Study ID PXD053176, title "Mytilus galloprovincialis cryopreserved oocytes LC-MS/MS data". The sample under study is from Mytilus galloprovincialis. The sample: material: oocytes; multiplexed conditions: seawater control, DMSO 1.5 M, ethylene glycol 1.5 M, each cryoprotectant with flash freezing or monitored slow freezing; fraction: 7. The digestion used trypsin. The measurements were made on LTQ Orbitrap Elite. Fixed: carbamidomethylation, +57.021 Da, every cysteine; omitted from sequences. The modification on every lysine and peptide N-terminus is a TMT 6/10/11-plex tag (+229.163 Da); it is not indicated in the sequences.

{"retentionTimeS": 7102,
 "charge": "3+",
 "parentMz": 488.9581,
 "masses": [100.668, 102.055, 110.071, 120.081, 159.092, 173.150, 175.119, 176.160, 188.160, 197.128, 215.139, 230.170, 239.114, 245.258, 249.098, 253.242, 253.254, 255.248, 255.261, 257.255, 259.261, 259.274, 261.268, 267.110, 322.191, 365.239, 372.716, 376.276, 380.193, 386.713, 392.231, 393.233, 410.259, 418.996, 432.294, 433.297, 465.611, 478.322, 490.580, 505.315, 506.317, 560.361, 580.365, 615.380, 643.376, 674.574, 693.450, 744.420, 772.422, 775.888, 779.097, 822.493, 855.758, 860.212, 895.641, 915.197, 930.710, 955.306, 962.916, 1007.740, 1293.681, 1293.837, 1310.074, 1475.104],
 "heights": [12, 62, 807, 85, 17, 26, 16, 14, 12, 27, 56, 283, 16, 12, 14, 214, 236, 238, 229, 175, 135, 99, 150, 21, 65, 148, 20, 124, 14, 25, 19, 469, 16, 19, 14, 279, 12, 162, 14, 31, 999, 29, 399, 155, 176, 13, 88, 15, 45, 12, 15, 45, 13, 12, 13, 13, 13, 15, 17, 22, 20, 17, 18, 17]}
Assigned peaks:
376.276: y1
433.297: y2
580.365: y3
693.450: y4
822.493: y5
393.233: b1
506.317: b2
643.376: b3
322.191: b3++
772.422: b4
386.713: b4++
365.239: a1
478.322: a2
615.380: a3
744.420: a4
239.114: int. HE-CO
249.098: int. HE-H2O
267.110: int. HE
380.193: int. LHE
102.055: imm(E)
110.071: imm(H)
120.081: imm(F)
230.170: cleaved tag
Peptide call: YLHEIFGK
Assignment confidence: 99%
Runners-up: none
Calculated monoisotopic mass: 1463.8542 Da | Precursor error: -1.2 ppm | Explained intensity: 68%